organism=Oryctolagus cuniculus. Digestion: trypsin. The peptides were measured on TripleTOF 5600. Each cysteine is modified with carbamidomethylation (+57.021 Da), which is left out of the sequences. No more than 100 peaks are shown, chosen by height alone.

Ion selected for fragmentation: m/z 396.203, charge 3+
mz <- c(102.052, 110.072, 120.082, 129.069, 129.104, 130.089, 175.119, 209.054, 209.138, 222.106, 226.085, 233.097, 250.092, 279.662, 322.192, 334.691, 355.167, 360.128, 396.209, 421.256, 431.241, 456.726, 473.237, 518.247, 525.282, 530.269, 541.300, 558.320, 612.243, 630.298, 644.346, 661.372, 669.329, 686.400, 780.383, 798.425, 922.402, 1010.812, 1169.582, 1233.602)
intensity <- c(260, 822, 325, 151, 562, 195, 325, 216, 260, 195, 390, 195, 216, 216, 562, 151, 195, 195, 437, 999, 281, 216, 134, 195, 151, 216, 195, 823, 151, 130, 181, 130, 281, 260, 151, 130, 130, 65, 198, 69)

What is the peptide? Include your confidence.
1. KENEQHVFR, probability 98%

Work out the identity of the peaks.
175.119 y1
322.192 y2
421.256 y3
558.320 y4
279.662 y4^2
541.300 y4-NH3
456.726 y7-NH3^2
355.167 b3-NH3
110.072 imm H
120.082 imm F

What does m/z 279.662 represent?
For m/z 279.662, the assignment is y4^2: the last 4 residues (HVFR), charge 2+.

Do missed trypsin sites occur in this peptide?
Number missed: 1, directly after K1.